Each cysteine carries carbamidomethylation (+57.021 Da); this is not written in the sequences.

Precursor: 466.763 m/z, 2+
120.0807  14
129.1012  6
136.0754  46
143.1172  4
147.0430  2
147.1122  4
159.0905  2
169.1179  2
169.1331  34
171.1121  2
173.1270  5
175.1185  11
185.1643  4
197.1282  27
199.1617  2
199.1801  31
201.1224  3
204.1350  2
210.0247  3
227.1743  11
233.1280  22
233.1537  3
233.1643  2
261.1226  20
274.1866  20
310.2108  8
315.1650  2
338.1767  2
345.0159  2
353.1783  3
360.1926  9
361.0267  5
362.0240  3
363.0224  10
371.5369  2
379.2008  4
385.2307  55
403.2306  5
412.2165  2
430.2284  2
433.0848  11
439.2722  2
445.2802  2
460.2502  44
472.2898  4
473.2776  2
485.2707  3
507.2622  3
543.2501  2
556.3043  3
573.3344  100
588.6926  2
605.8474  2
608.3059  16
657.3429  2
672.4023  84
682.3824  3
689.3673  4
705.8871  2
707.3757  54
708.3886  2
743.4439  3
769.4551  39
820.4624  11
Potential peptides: {"YPVIGEVR": "very high"}
Modified residues: none
Formula: C43H69N11O12
Calculated monoisotopic mass: 931.5127 Da
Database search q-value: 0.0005
Observed mass: 931.511 Da
Residues the ladder does not order: none
Fragment annotation: 136.0754 imm. Y, 143.1172 int(IG-CO), 169.1331 int(PV-CO), 171.1121 int(IG), 175.1185 y1, 197.1282 int(PV), 233.1280 a2, 261.1226 b2, 274.1866 y2, 310.2108 int(PVI), 360.1926 b3, 385.2307 y7 2+, 403.2306 y3, 445.2802 a4, 460.2502 y4, 473.2776 b4, 556.3043 y5-NH3, 573.3344 y5, 672.4023 y6, 769.4551 y7

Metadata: The protease used was trypsin. Which instrument and fragmentation? LTQ Orbitrap Elite and HCD.